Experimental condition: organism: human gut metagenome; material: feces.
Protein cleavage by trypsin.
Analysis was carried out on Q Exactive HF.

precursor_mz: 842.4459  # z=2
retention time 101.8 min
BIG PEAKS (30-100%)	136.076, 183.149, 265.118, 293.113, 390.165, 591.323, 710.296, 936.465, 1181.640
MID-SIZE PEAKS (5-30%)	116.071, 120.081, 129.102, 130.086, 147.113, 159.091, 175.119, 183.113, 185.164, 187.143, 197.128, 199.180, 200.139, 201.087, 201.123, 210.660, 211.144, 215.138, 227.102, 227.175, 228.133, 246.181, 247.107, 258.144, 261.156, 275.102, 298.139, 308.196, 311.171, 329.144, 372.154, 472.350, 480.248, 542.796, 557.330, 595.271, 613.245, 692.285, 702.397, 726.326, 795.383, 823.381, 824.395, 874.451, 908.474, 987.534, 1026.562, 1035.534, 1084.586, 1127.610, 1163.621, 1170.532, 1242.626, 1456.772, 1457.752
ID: EYPIPPIGDDDILVK
Estimated confidence: very high, 99%
Modified residues: none
Calculated mass: 1682.8767 Da
Explained intensity: 64%
Bond coverage: 10 of 14
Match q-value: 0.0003
Neutral mass: 1682.877 Da
Annotation:
y1-H2O	129.102
y1-NH3	130.086
imm. Y	136.076
y1	147.113
internal PI-CO	183.149
internal IL-CO	199.180
internal PI	211.144
internal IL	227.175
y2	246.181
a2	265.118
b2-H2O	275.102
b2	293.113
internal PIP	308.196
b3-H2O	372.154
b3	390.165
y4	472.350
internal PPIGD	480.248
y10++	542.796
y11++	591.323
internal PPIGDD	595.271
internal PIGDDD	613.245
y6	702.397
y8	874.451
y9	987.534
y10	1084.586
y11-H2O	1163.621
y11	1181.640